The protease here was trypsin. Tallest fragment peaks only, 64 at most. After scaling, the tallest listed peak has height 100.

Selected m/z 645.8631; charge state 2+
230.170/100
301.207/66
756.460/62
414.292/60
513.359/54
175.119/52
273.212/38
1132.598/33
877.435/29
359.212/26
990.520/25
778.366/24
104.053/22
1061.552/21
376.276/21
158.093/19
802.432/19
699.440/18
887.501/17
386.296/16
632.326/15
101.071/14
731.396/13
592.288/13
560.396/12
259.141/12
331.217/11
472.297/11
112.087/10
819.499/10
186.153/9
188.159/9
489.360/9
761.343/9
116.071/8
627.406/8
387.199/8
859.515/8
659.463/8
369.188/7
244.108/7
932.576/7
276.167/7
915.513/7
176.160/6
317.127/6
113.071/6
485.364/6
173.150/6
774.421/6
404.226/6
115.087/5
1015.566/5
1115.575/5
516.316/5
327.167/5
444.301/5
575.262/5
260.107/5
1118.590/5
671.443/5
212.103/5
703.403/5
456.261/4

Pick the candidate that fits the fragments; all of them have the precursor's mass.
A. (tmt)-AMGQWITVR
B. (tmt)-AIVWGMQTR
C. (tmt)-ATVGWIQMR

Best fit: B
Looking at matched b and y ions, we get 3 for A, 14 for B and 3 for C.

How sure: 99%
Fragment assignments: imm Q at 101.071, imm M at 104.053, imm R-NH3 at 112.087, y1-NH3 at 158.093, y1 at 175.119, intact tag at 230.170, int(WG) at 244.108, y2-NH3 at 259.141, int(MQ) at 260.107, a1 at 273.212, y2 at 276.167, b1 at 301.207, int(GMQ) at 317.127, a2 at 386.296, y3-NH3 at 387.199, y3 at 404.226, b2 at 414.292, int(IVWG) at 456.261, a3 at 485.364, b3 at 513.359, y5-NH3 at 575.262, y5 at 592.288, a4 at 671.443, b4 at 699.440, b5 at 756.460, y6-NH3 at 761.343, y6 at 778.366, y7 at 877.435, b6 at 887.501, y8 at 990.520, b7 at 1015.566